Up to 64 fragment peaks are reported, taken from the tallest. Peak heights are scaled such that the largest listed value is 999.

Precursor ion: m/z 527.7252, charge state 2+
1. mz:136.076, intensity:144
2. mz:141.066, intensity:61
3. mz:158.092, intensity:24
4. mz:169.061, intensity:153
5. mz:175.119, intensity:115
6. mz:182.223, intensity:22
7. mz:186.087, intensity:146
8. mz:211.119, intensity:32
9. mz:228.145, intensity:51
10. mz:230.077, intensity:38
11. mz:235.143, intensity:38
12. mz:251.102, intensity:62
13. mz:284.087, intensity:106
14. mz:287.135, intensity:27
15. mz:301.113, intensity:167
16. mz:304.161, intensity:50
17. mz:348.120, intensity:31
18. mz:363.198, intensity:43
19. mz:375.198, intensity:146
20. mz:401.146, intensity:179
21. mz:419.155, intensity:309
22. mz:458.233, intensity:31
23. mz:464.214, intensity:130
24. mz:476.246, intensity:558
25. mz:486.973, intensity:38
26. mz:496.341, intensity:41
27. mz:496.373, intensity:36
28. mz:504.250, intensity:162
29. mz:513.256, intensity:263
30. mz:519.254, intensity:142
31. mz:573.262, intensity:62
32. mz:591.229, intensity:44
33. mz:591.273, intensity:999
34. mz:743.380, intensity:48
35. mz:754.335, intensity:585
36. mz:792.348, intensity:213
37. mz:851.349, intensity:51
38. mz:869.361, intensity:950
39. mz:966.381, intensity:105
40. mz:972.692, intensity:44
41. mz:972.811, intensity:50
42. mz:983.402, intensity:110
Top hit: ANDYDTAER
Confidence: 99%
Mods: none; Calculated mass: 1053.4363 Da; Protein's organism: Spironucleus salmonicida; Precursor neutral mass: 1053.436 Da; Order not shown by the fragments: none
Fragment ions: 591.273 is y_5; 869.361 is y_7; 754.335 is y_6; 476.246 is y_4; 301.113 is b_3; 169.061 is b_2-NH3; 186.087 is b_2; 375.198 is y_3; 136.076 is imm. Y; 175.119 is y_1; 983.402 is y_8; 284.087 is b_3-NH3; 966.381 is y_8-NH3; 573.262 is y_5-H2O; 851.349 is y_7-H2O; 304.161 is y_2; 230.077 is int(ND); 458.233 is y_4-H2O; 287.135 is y_2-NH3; 158.092 is a_2

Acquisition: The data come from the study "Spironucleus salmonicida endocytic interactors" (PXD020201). The sample under study is from Spironucleus salmonicida. Recorded for this sample: extract: native anti-HA co-immunoprecipitation eluate. Protease used: trypsin. The peptides were measured on Orbitrap Fusion Lumos.